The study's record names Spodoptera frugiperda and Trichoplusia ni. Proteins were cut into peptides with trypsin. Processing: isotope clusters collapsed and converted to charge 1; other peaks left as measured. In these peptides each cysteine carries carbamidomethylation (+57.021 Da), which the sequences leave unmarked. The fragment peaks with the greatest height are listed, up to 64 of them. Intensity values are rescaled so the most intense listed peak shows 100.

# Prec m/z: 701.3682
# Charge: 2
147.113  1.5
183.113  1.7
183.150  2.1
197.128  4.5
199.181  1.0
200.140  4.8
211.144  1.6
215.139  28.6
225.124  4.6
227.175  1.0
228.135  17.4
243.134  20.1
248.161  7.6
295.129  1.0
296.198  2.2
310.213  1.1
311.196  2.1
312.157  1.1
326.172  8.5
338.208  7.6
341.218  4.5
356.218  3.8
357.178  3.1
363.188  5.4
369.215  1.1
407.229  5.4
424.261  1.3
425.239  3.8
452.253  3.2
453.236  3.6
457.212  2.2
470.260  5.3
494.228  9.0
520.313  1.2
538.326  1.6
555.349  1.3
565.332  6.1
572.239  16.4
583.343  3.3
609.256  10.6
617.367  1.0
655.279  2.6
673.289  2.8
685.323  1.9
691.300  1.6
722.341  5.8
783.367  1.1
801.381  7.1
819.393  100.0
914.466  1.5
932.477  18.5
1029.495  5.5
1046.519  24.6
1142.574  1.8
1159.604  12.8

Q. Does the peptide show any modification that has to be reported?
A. Negative.

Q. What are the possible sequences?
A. ELLNLPLDMDTK (near certain, 99%)

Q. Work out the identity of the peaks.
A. 819.393 y7 | 215.139 a2 | 1046.519 y9 | 243.134 b2 | 932.477 y8 | 228.135 internal LN | 572.239 internal PLDMD | 1159.604 y10 | 609.256 y5 | 494.228 y4 | 326.172 internal PLD | 248.161 y2 | 338.208 b3-H2O | 801.381 y7-H2O | 565.332 b5-H2O | 722.341 y6 | 1029.495 y9-NH3 | 363.188 y3 | 470.260 b4 | 200.140 internal LN-CO | 225.124 b2-H2O | 341.218 internal LLN | 356.218 b3 | 453.236 b4-NH3 | 583.343 b5 | 452.253 b4-H2O | 673.289 internal PLDMDT | 457.212 internal PLDM | 183.150 internal LP-CO | 1142.574 y10-NH3 | 211.144 internal LP | 914.466 y8-H2O | 147.113 y1 | 555.349 a5 | 199.181 internal LL-CO | 227.175 internal LL

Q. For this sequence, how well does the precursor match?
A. The m/z should be 701.3683 in theory, so the error is -0.2 ppm.

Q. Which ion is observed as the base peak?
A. m/z 819.393 = y7; the last 7 residues (PLDMDTK), charge 1+.

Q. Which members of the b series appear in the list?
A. b2, b3, b4 and b5.

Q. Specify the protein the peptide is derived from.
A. LOW QUALITY PROTEIN: baculoviral IAP repeat-containing protein 6-like (LOC113492500, A0A7E5VBV7, Trichoplusia ni), residues 1430 to 1441.